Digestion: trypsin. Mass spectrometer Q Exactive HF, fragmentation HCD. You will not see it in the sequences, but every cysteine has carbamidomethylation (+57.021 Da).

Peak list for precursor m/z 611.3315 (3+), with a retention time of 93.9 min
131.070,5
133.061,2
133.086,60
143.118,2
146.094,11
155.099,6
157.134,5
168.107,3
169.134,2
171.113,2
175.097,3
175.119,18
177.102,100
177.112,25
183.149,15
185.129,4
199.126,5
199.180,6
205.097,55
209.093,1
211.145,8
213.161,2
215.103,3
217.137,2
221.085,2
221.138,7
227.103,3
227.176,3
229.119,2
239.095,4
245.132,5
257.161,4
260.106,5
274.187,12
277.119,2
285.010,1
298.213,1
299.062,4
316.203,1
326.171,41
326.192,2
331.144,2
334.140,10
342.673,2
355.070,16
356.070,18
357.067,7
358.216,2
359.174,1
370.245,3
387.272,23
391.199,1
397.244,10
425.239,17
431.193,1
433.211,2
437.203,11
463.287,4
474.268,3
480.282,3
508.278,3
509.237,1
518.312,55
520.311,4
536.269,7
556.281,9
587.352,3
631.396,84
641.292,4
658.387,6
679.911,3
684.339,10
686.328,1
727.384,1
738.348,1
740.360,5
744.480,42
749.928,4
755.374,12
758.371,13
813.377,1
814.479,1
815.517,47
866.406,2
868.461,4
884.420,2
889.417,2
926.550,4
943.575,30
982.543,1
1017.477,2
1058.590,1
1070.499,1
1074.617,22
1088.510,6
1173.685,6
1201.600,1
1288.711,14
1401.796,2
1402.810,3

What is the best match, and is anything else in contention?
{"GFEPLDVMQAILMLVR": "99%"}

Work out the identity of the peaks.
internal AI-CO	157.13
y1	175.12
a2	177.10
internal PL-CO	183.15
internal AI	185.13
internal IL-CO	199.18
b2	205.10
internal EP-H2O	209.09
internal PL	211.15
internal LV	213.16
internal DV	215.10
internal LM-CO	217.14
internal EP	227.10
internal IL	227.18
internal LD	229.12
internal LM	245.13
y2-NH3	257.16
internal MQ	260.11
y2	274.19
internal FE	277.12
internal AIL	298.21
y5++	316.20
internal PLD	326.17
internal MQA	331.14
b3	334.14
internal ILM	358.22
internal VMQ	359.17
y3-NH3	370.25
y3	387.27
internal PLDV	425.24
b4	431.19
y4	518.31
internal PLDVM	556.28
y10++	587.35
y5	631.40
b6-H2O	641.29
internal PLDVMQ	684.34
b7-H2O	740.36
y6	744.48
y13++	749.93
b7	758.37
y7	815.52
b8	889.42
y8-NH3	926.55
y8	943.58
b9	1017.48
b10-H2O	1070.50
y9	1074.62
b10	1088.51
y10	1173.69
b11	1201.60
y11	1288.71
y12	1401.80

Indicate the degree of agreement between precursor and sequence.
Referenced to the computed m/z of 611.3318, the error is -0.5 ppm.

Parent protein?
Hydrogenase maturation factor HypD (hypD, P31903), residues 228 to 243.